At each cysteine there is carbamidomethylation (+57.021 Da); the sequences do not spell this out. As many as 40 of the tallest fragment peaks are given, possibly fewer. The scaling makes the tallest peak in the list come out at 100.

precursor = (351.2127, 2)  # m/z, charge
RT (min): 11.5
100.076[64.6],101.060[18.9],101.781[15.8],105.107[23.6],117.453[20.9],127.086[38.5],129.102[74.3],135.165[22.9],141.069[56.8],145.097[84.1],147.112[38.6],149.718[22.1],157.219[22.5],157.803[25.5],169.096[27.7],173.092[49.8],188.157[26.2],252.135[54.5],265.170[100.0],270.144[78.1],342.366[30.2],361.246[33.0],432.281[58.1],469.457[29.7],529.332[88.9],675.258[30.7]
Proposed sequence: ATPATIK
Confidence: 0.95
Other possibilities: none found
Molecular formula: C31H56N8O10
Calculated monoisotopic mass: 700.4119 Da
Precursor error: -1.6 ppm
Species: Vibrio cholerae
Precursor neutral mass: 700.411 Da
Residues the ladder does not order: A1-T2, T5-I6
Peak assignments:
y1-H2O: 129.102
a2: 145.097
y1: 147.112
PA internal: 169.096
b2: 173.092
b3-H2O: 252.135
y5^2+: 265.170
b3: 270.144
y3: 361.246
y4: 432.281
y5: 529.332

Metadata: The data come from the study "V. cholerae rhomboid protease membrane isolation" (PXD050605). Origin (species): Vibrio cholerae O1 biovar El Tor str. N16961. Sample conditions: strain: N16961; material: membrane fraction; fraction: gel band 10. Protease: trypsin. Acquisition instrument: Orbitrap Fusion Lumos.